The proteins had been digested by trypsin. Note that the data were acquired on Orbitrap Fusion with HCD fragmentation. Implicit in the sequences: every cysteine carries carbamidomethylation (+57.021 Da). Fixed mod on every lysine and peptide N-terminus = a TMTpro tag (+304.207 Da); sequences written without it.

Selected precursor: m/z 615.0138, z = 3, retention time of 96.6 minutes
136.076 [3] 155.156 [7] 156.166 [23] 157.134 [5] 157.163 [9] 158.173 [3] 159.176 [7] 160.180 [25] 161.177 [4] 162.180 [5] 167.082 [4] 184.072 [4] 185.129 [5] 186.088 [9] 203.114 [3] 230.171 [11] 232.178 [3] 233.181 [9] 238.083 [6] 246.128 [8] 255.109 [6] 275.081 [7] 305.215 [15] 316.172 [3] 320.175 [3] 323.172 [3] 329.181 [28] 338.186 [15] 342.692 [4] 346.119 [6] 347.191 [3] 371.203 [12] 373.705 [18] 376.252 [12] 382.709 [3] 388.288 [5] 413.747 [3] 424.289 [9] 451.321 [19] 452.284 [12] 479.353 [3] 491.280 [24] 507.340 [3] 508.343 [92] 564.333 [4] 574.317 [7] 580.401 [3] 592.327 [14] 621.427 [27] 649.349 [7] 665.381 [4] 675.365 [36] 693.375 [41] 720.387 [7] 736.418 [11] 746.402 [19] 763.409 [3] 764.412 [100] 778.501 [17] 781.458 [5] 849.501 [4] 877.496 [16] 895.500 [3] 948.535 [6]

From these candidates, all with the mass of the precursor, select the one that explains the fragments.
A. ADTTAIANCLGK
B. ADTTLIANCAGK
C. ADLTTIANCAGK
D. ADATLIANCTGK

Candidate A, ADTTAIANCLGK. For the b and y ions, the match counts are 12 for A, 6 for B, 4 for C and 4 for D.

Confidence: almost certain
Assigned peaks: 157.134 int. AI-CO; 185.129 int. AI; 186.088 int. AN; 275.081 int. NC; 305.215 whole tag; 346.119 int. ANC; 376.252 b1; 451.321 y1; 491.280 b2; 508.343 y2; 564.333 a3; 574.317 b3-H2O; 592.327 b3; 621.427 y3; 665.381 a4; 675.365 b4-H2O; 693.375 b4; 736.418 a5; 746.402 b5-H2O; 764.412 b5; 781.458 y4; 849.501 a6; 877.496 b6; 895.500 y5; 948.535 b7